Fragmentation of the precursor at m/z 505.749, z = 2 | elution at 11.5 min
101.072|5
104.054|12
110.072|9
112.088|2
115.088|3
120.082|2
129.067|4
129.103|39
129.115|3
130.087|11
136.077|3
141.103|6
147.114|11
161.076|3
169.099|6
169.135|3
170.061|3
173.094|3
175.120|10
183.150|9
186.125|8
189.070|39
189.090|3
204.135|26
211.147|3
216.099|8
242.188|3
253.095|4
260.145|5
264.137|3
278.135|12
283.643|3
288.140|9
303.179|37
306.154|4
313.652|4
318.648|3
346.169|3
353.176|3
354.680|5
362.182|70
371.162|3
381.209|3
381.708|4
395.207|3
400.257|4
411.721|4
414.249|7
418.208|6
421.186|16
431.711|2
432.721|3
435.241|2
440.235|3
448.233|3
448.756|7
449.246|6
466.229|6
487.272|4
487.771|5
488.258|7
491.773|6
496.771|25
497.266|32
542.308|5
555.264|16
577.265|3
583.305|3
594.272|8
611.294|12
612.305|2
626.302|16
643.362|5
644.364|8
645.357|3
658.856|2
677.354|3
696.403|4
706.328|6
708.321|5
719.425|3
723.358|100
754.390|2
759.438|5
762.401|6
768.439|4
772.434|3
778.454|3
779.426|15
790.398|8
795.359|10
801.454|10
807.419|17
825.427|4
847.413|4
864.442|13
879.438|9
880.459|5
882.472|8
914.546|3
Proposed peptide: MGVPAHDQR
Reliability: confident
PTMs: none
Theoretical neutral mass: 1009.4763 Da
Matched intensity: 47%
Bonds covered: 8 of 8
Specificity: one end was not made by the enzyme
Order not shown by the fragments: none
Fragment matches:
* 101.072 = immonium Q
* 104.054 = immonium M
* 110.072 = immonium H
* 112.088 = immonium R-NH3
* 129.115 = immonium R
* 141.103 = int(PA-CO)
* 161.076 = a2
* 169.099 = int(PA)
* 175.120 = y1
* 189.070 = b2
* 253.095 = int(HD)
* 260.145 = a3
* 278.135 = y4^2+
* 288.140 = b3
* 303.179 = y2
* 313.652 = y5^2+
* 353.176 = y6-H2O^2+
* 362.182 = y6^2+
* 411.721 = y7^2+
* 418.208 = y3
* 421.186 = int(PAHD)
* 431.711 = y8-NH3^2+
* 440.235 = y8^2+
* 555.264 = y4
* 626.302 = y5
* 706.328 = y6-NH3
* 708.321 = b7
* 723.358 = y6
* 879.438 = y8

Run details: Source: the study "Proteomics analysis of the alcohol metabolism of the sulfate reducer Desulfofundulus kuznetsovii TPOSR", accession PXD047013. Sampled organism(s): Desulfofundulus sp. TPOSR. Sample details: strain: TPOSR (DSM 110707); genome: GCF_011393055.1; material: cells; treatment: methanol (20 mM) as electron donor; time: mid-exponential phase. Proteins were digested with trypsin. MS2 spectra: HCD, acquired on Orbitrap Exploris 480.